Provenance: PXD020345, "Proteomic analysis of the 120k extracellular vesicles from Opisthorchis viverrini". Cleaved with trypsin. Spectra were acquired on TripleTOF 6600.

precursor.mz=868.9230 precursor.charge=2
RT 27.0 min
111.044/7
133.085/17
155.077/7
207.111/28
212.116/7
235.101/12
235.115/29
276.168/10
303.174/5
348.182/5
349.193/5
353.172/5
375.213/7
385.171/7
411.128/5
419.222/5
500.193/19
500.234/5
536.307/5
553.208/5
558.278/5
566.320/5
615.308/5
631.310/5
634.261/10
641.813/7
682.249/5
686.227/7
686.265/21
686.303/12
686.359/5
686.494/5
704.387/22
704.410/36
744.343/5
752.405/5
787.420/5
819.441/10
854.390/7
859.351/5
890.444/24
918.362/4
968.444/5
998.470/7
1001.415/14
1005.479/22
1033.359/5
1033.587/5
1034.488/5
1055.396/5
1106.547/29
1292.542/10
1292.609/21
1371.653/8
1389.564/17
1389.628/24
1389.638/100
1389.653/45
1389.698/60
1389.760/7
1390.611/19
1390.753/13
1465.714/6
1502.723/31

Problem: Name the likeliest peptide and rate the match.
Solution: AYIPGETDADPAFLEK (almost certain, 99%)

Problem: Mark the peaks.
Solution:
536.307 → y4
704.387 → y6
819.441 → y7
890.444 → y8
1005.479 → y9
1106.547 → y10
1292.609 → y12
1389.653 → y13
1502.723 → y14
235.101 → b2
348.182 → b3
631.310 → b6
686.359 → y6-18
1371.653 → y13-18
686.303 → y13-18^2
207.111 → a2
385.171 → internal-PGET
500.193 → internal-PGETD

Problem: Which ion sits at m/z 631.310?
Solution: The signal at m/z 631.310 corresponds to b6, namely the first 6 residues (AYIPGE), charge 1+.

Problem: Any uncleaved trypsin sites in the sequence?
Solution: None present.

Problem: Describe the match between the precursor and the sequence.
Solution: The mass error is +0.6 ppm, as the calculated m/z is 868.9225.